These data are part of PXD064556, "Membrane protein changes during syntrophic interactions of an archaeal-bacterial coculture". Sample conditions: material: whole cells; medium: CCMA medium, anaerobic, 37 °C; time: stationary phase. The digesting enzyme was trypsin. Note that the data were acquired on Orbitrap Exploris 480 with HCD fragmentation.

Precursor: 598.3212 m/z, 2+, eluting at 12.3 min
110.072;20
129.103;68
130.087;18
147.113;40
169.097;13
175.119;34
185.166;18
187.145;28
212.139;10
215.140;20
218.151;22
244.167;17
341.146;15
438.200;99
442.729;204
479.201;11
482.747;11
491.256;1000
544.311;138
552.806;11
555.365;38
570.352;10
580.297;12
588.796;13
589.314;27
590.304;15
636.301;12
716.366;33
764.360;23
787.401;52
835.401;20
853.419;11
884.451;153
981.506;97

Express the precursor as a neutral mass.
1194.628 Da, found by subtracting 1.00728 from the m/z and multiplying the difference by 2.

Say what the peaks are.
147.113 y1 +K
218.151 y2 +A
544.311 y5 +PTQ
716.366 y7 +GD
787.401 y8 +A
884.451 y9 +P
442.729 y9(2+)
981.506 y10 +P
491.256 y10(2+)
215.140 b2 +LT
129.103 y1-18
130.087 y1-17
482.747 y10-17(2+)
187.145 a2
589.314 p-18(2+)
169.097 int PA
341.146 int PAGD
438.200 int PPAGD

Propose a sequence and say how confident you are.
- LTPPAGDPTQAK (0.99)

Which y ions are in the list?
y1, y2, y5, y7, y8, y9 and y10.

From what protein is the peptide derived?
Membrane protein insertase YidC (yidC, Q72D53, Nitratidesulfovibrio vulgaris), residues 481 to 492.

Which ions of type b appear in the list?
b2.